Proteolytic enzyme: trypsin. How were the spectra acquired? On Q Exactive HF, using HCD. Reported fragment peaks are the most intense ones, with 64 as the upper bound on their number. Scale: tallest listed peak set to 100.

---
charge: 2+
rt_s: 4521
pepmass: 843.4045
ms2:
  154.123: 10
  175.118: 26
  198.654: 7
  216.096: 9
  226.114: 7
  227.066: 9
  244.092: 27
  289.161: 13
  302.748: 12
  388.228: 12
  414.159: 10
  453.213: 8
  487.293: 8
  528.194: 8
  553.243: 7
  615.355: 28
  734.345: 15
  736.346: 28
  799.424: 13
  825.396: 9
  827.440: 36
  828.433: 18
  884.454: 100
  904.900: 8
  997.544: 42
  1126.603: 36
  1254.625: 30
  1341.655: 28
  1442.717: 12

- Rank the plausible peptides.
  1. DQTSGAELGPDQVVNR (99%)

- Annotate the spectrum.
  * 175.12 = y1
* 216.10 = a2
* 227.07 = b2-17
* 244.09 = b2
* 289.16 = y2
* 388.23 = y3
* 414.16 = b4-18
* 487.29 = y4
* 615.36 = y5
* 827.44 = y7
* 884.45 = y8
* 997.54 = y9
* 1254.63 = y12
* 1341.66 = y13
* 1442.72 = y14